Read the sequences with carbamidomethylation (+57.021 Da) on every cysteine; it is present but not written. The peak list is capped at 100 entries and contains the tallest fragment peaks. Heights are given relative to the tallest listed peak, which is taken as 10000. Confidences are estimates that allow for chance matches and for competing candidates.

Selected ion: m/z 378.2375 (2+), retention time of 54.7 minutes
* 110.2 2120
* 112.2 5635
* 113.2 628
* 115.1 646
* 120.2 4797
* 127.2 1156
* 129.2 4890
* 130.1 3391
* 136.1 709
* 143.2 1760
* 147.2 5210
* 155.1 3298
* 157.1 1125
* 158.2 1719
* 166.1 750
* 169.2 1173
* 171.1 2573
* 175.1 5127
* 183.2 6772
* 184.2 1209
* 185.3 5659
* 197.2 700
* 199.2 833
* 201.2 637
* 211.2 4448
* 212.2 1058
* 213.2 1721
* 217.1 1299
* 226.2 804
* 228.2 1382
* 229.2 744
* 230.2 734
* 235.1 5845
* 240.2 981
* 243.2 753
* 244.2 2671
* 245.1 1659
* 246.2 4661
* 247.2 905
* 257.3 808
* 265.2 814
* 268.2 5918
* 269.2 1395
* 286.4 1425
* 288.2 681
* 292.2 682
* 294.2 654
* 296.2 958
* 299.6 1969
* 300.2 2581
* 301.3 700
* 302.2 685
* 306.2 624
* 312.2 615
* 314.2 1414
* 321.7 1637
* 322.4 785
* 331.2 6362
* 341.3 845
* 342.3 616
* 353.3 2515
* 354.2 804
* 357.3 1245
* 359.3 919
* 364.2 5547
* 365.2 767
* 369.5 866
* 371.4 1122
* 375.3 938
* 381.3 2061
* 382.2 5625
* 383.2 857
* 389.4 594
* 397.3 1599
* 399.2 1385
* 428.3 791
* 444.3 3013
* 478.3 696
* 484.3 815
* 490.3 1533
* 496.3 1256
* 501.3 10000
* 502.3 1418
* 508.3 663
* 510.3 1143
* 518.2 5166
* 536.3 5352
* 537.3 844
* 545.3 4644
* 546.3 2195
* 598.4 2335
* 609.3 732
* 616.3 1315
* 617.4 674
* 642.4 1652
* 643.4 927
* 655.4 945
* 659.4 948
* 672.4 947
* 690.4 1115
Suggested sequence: [Delta:H(2)C(2)]-IAGLEVK
Certainty: 0.85
Precursor mass error: +2.1 ppm; Share of listed intensity explained: 28%; Residues whose order the peaks leave open: none
Marked peaks:
| m/z | ion |
|---|---|
| 183.2 | a2+ |
| 268.2 | b3+ |
| 112.2 | a1+ |
| 147.2 | y1+ |
| 129.2 | y1-H2O+ |
| 246.2 | y2+ |
| 545.3 | y5+ |
| 211.2 | b2+ |
| 546.3 | y5+ isotope |
| 381.3 | b4+ |
| 228.2 | y2-H2O+ |
| 616.3 | y6+ |
| 357.3 | y3-H2O+ |
| 510.3 | b5+ |
| 240.2 | a3+ |
| 375.3 | y3+ |
| 369.5 | precursor-H2O++ |
| 609.3 | b6+ |
| 617.4 | y6+ isotope |

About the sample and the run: The material is from Salmonella phage SPN3US. Experimental condition: material: cells; medium: M9CA medium with glucose. For digestion, trypsin was used. These spectra were measured on Orbitrap Fusion Lumos. Expect fragment mass errors of up to 0.5 m/z.